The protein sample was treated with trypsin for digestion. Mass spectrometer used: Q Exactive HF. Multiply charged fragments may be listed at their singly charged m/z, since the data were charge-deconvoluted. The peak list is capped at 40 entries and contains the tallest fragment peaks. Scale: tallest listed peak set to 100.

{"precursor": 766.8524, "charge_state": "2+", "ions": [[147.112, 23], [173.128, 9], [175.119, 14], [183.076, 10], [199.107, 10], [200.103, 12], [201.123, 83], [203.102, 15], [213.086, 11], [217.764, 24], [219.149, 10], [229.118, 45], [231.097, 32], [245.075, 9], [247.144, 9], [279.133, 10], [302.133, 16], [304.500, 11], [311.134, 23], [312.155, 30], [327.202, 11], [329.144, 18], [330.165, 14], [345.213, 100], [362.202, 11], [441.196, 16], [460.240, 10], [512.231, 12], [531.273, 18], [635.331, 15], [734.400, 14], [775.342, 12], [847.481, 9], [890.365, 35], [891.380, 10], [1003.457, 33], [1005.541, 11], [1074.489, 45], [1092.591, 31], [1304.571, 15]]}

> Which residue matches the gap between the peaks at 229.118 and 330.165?
Spacing 101.047 -> threonine (T), residue mass 101.048.

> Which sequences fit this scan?
DLTEALDEDADPTK (very strong)

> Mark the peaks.
- 147.11: y1
- 199.11: int(PT)
- 201.12: a2
- 203.10: int(TE-28)
- 213.09: int(DP)
- 229.12: b2
- 231.10: int(TE)
- 245.08: int(DE)
- 302.13: int(TEA)
- 312.16: b3-18
- 327.20: y3-18
- 330.17: b3
- 345.21: y3
- 441.20: b4-18
- 460.24: y4
- 512.23: b5-18
- 531.27: y5
- 775.34: y7
- 890.37: y8
- 1003.46: y9
- 1074.49: y10
- 1304.57: y12